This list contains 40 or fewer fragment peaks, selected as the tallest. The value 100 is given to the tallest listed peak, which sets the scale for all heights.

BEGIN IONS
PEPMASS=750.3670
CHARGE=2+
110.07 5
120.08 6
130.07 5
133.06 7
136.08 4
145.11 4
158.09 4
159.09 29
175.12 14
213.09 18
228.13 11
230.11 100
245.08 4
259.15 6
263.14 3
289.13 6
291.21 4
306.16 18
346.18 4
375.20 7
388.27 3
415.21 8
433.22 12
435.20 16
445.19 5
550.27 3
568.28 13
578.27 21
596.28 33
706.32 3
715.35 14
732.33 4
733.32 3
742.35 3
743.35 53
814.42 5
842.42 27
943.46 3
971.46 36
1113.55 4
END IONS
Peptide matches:
1. (+144.10)-NSSYFVEWIPN (prob. 99%)
Theoretical neutral mass: 1498.7214 Da
Residues the ladder does not order: W8-I9
Peaks accounted for: immonium F at 120.08 | y1 at 133.06 | immonium Y at 136.08 | whole tag at 145.11 | immonium W at 159.09 | y2-NH3 at 213.09 | y2 at 230.11 | b1 at 259.15 | b2 at 346.18 | b3-H2O at 415.21 | b3 at 433.22 | a4 at 568.28 | b4-H2O at 578.27 | b4 at 596.28 | a5 at 715.35 | b5 at 743.35 | a6 at 814.42 | b6 at 842.42 | a7 at 943.46 | b7 at 971.46

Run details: Organism of origin: Mus musculus. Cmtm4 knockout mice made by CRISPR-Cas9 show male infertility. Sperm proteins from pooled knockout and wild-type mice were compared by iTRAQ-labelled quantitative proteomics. Conditions of this sample: material: sperm; itraq mix: Cmtm4 knockout and wild type. Digest: trypsin. Acquisition was done on Q Exactive.